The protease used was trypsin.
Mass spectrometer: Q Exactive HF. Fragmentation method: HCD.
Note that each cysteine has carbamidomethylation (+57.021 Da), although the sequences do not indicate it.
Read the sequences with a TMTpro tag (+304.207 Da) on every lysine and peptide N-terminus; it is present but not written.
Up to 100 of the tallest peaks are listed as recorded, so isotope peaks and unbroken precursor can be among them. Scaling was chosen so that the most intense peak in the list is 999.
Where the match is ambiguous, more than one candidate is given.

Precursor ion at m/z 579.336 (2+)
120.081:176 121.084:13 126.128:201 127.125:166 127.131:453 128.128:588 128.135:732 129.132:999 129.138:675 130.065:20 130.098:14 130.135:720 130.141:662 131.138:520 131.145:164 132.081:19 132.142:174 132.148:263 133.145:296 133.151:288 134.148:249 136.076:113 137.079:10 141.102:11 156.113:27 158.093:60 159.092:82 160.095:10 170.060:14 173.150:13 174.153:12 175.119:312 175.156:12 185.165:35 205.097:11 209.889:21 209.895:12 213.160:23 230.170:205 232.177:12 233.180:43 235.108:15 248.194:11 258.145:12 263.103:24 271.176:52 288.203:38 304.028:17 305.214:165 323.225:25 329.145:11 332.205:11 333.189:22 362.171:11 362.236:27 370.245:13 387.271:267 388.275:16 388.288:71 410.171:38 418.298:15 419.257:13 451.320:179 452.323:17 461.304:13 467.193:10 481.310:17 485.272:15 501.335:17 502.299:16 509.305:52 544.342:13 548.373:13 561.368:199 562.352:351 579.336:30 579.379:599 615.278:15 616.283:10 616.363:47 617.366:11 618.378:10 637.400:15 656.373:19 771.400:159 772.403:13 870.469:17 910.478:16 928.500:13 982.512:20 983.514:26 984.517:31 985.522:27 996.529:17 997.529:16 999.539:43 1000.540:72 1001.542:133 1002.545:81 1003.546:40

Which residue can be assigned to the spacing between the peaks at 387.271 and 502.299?
A difference of 115.028 is observed; it matches aspartate (D), residue mass 115.027.

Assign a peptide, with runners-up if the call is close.
GFFDVLR, secure

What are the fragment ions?
120.08 imm(F), 121.08 imm(F) M+1, 126.13 reporter ion, 127.13 reporter ion, 127.13 reporter ion, 128.13 reporter ion, 128.14 reporter ion, 129.13 reporter ion, 129.14 reporter ion, 130.14 reporter ion, 130.14 reporter ion, 131.14 reporter ion, 131.15 reporter ion, 132.14 reporter ion, 132.15 reporter ion, 133.15 reporter ion, 133.15 reporter ion, 134.15 reporter ion, 158.09 y1-NH3, 175.12 y1, 271.18 y2-NH3, 288.20 y2, 305.21 cleaved tag, 362.17 int(FDV), 362.24 b1, 370.25 y3-NH3, 387.27 y3, 388.28 y3 M+1, 410.17 int(FFD), 481.31 a2, 485.27 y4-NH3, 502.30 y4, 509.31 b2, 579.34 precursor 2+, 656.37 b3, 771.40 b4, 772.40 b4 M+1, 870.47 b5

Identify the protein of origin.
Dehydrogenase/reductase (SDR family) member 7 (Dhrs7l1, Q6I7R1), residues 211 to 217.

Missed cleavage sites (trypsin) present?
No.

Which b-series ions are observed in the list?
b1, b2, b3, b4 and b5.

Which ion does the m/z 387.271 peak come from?
m/z 387.271 is assigned as y3, that is, the last 3 residues (VLR), charge 1+.